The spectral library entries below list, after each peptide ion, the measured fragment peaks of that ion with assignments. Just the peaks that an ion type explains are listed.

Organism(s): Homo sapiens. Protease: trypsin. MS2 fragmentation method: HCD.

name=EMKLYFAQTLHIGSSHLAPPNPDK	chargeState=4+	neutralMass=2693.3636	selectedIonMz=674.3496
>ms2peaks
(670.097 1.000) precursor-NH3++++
(670.347 0.891) precursor-NH3++++ 13C
(669.848 0.310) precursor-H2O++++
(667.343 0.272) y6
(738.377 0.099) y7
(653.340 0.085) b17+++ 13C
(769.741 0.083) y21+++ 13C
(129.102 0.063) y1-H2O
(334.174 0.061) y6++
(647.328 0.054) b5-H2O
(851.460 0.053) y8
(769.399 0.050) y21+++
(1015.526 0.049) y19++
(676.683 0.047) b18+++
(735.375 0.044) y14++
(653.002 0.044) b17+++
(610.307 0.042) y12++
(731.701 0.035) y20+++
(665.333 0.032) b5
(110.071 0.029) H immonium
(913.454 0.028) b16-H2O++
(615.307 0.019) b16+++
(812.103 0.019) y22+++
(359.193 0.017) y3
(1006.023 0.016) b18-NH3++
(922.467 0.015) b16++
(845.426 0.014) b15-NH3++
(791.924 0.014) y15++
(681.844 0.013) b11++
(842.443 0.013) y16++
(521.233 0.012) internal-PPNPD
(853.933 0.012) b15++
Confidence: near certain, 99%

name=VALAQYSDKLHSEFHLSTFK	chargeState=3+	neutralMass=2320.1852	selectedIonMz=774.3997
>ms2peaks
(976.510 1.000) b9
(1019.502 0.784) y17++
(171.112 0.742) b2
(919.953 0.588) y15++
(284.196 0.435) b3
(1095.547 0.406) y9
(975.478 0.373) y16-NH3++
(1232.608 0.317) y10
(838.419 0.297) y14++
(983.979 0.277) y16++
(1010.488 0.264) y17-H2O++
(1076.039 0.258) y18++
(482.258 0.256) y4
(737.395 0.183) y12++
(313.185 0.180) internal-LAQ
(911.438 0.156) y15-NH3++
Confidence: near certain, 99%

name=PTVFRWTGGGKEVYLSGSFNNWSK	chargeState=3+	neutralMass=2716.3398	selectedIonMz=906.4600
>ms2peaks
(1026.472 1.000) y9
(708.383 0.761) b13++
(658.847 0.576) b12++
(1302.624 0.542) y11
(249.162 0.493) internal-YL-CO
(1139.555 0.452) y10
(939.441 0.446) y8
(136.077 0.390) Y immonium
(594.326 0.338) b11++
(789.915 0.337) b14++
(277.157 0.281) internal-YL
(129.104 0.262) y1-H2O
(846.454 0.258) b15++
(900.777 0.255) precursor-NH3+++
(649.841 0.225) b12-H2O++
(234.147 0.205) y2
(1059.535 0.193) b10
(1149.570 0.171) b21++
(216.100 0.164) internal-TGG
(120.081 0.162) F immonium
(201.125 0.158) internal-TV
(888.480 0.157) b7
(787.432 0.151) b6
(900.462 0.150) precursor-H2O+++
(147.114 0.146) y1
(315.170 0.142) internal-GKE
(601.355 0.130) b5
(889.979 0.116) b16++
(795.388 0.116) y6
(159.093 0.082) W immonium
(420.227 0.076) y3
(1187.644 0.070) b11
(280.168 0.069) b3-H2O
(837.447 0.069) b15-H2O++
Confidence: near certain, 99%